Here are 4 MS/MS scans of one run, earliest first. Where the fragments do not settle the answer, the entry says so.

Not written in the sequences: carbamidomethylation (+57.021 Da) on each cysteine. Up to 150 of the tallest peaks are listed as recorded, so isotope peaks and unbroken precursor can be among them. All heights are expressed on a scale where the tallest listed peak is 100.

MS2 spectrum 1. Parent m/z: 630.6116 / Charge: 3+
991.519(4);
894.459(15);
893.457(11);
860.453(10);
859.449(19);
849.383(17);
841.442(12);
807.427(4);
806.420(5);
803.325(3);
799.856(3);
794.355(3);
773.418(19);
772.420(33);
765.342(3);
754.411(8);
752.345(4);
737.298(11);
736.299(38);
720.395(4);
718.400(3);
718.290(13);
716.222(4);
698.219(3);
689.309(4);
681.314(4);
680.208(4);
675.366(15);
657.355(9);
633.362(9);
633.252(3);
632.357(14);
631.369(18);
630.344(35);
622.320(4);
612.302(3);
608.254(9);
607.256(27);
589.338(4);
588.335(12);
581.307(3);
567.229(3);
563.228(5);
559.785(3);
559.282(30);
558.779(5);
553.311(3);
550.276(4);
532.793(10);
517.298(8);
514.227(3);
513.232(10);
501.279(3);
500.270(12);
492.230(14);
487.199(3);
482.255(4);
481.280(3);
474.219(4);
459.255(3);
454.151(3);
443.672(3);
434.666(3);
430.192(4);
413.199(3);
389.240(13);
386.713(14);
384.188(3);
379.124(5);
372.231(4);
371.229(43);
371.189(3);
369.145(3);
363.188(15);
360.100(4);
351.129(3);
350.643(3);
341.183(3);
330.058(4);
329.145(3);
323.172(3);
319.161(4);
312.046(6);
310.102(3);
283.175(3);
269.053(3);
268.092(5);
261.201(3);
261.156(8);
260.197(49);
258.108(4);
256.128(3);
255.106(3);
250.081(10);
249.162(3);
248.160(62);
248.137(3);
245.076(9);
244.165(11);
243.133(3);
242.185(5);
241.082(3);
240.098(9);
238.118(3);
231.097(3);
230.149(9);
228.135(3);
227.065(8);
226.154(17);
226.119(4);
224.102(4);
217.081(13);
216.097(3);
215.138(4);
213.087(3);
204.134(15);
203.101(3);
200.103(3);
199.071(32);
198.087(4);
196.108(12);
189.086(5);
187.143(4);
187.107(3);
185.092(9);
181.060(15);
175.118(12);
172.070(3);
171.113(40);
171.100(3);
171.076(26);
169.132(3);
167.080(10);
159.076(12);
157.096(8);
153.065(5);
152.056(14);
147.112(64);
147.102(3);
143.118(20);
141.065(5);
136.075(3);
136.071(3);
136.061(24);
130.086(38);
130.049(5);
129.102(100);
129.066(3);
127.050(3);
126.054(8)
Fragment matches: nothing assigned
Shortlist: no peptide assigned

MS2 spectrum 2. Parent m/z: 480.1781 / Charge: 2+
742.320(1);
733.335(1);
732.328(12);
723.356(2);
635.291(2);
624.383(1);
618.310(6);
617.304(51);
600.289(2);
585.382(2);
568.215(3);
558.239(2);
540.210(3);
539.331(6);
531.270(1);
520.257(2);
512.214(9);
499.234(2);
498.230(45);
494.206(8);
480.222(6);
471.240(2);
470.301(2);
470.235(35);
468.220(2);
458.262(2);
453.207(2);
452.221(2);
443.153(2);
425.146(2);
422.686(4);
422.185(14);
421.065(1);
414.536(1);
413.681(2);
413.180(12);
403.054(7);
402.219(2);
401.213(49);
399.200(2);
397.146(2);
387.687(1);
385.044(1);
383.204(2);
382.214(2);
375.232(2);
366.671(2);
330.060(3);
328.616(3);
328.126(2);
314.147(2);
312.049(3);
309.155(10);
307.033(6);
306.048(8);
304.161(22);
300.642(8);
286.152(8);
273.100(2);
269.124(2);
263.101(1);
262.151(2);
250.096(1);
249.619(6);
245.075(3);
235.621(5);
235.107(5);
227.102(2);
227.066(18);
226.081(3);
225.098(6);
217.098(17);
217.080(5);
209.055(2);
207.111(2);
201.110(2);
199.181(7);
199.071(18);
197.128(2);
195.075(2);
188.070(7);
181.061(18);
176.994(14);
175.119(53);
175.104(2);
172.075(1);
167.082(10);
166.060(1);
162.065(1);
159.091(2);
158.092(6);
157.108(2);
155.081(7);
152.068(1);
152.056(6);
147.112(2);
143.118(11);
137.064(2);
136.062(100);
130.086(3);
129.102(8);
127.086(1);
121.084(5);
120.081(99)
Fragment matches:
120.08 imm F
121.08 imm F M+1
157.11 y1-H2O
158.09 y1-NH3
175.12 y1
217.08 a2
227.07 b2-H2O
227.10 int(PE)
235.11 int(DF-CO)
235.62 y4-H3PO4++
245.08 b2
263.10 int(DF)
286.15 y2-H2O
304.16 y2
309.16 y5-H3PO4++
366.67 y6-H3PO4++
383.20 y3-H2O
401.21 y3
402.22 y3 M+1
470.24 y4-H3PO4
471.24 y4-H3PO4 M+1
568.22 y4
617.30 y5-H3PO4
618.31 y5-H3PO4 M+1
732.33 y6-H3PO4
733.34 y6-H3PO4 M+1
Shortlist:
* EDFS(ph)PER (98%)
Calculated monoisotopic mass: 958.3433 Da | Backbone bonds with an ion: 5 of 6 | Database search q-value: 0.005

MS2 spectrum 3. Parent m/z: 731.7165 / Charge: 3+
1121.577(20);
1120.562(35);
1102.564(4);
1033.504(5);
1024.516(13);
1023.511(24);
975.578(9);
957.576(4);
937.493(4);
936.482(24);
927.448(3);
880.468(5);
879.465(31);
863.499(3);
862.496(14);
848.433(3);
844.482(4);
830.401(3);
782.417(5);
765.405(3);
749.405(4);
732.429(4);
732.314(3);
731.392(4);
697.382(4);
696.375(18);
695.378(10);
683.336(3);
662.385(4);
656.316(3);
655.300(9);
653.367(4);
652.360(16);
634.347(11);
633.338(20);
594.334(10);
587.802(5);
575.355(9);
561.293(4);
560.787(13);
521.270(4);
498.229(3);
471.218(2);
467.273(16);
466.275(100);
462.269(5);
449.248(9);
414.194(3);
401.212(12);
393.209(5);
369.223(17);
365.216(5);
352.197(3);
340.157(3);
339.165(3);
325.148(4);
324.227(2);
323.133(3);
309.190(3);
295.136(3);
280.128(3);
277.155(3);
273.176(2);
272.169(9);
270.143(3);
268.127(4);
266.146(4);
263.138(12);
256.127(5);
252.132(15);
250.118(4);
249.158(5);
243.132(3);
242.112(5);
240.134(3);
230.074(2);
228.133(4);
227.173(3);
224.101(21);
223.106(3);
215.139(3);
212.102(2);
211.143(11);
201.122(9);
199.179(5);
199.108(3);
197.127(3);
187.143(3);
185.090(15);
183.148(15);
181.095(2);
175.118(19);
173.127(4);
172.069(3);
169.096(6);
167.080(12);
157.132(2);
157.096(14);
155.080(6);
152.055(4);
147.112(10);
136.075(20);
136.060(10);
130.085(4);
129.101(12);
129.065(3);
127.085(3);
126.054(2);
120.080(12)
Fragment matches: nothing assigned
Shortlist: none found

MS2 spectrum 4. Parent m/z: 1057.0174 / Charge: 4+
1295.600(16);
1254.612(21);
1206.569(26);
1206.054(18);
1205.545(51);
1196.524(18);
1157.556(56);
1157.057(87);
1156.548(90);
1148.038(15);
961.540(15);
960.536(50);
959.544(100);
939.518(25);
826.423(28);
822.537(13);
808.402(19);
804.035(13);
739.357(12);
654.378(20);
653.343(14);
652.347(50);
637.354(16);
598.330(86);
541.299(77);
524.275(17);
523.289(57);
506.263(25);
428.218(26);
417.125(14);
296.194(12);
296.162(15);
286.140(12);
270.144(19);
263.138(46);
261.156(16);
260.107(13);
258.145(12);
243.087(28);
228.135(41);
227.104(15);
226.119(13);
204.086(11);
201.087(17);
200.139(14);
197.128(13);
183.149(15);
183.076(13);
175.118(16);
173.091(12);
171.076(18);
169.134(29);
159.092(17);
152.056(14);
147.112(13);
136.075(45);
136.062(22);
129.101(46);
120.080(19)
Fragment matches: nothing assigned
Shortlist: no reliable match

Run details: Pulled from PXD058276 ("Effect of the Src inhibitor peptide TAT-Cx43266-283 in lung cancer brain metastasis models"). The material is from Mus musculus. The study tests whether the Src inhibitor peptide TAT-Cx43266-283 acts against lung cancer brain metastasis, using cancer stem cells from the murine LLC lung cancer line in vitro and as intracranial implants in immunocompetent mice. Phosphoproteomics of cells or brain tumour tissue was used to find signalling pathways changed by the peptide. Experimental condition: extract: phosphopeptides (titanium dioxide enrichment). Protease: trypsin. Acquisition instrument: Q Exactive.